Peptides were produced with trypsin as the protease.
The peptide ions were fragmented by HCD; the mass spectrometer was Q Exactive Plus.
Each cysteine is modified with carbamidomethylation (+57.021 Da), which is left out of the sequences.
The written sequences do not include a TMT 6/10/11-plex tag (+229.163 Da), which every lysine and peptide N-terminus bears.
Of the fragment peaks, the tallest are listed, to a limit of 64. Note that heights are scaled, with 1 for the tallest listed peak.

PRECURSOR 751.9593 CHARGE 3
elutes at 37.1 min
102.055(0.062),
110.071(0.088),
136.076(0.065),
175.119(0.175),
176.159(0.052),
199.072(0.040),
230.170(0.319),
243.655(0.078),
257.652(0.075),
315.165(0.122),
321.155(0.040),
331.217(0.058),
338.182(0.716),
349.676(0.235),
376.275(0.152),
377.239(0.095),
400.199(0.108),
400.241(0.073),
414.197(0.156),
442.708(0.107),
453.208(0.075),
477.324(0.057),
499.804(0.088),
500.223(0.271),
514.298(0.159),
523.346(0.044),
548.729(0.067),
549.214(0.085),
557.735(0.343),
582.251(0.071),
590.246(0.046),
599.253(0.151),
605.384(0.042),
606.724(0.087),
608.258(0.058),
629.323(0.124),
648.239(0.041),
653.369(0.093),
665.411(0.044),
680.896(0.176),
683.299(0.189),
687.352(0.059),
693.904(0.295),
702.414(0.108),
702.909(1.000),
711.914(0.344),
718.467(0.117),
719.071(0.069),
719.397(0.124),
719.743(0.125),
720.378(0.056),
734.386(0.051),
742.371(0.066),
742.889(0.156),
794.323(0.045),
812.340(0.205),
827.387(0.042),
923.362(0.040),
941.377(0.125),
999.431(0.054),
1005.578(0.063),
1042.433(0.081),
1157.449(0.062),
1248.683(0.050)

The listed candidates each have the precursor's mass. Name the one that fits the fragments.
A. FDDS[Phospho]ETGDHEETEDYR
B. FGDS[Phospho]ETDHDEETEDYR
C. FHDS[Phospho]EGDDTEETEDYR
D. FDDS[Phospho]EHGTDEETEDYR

Best fit: C
The number of matched b and y ions is 8 for A, 8 for B, 16 for C and 10 for D.

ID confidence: 99%
Annotation: 175.119 (y1); 338.182 (y2); 453.208 (y3); 582.251 (y4); 683.299 (y5); 812.340 (y6); 941.377 (y7); 1042.433 (y8); 1157.449 (y9); 377.239 (b1); 514.298 (b2); 257.652 (b2^2+); 629.323 (b3); 315.165 (b3^2+); 549.214 (b7^2+); 606.724 (b8^2+); 321.155 (y2-NH3); 349.676 (b4-H3PO4^2+); 827.387 (b5-H3PO4); 414.197 (b5-H3PO4^2+); 442.708 (b6-H3PO4^2+); 999.431 (b7-H3PO4); 500.223 (b7-H3PO4^2+); 557.735 (b8-H3PO4^2+); 608.258 (b9-H3PO4^2+); 648.239 (b9-H2O^2+); 102.055 (imm. E); 110.071 (imm. H); 136.076 (imm. Y); 230.170 (cleaved tag)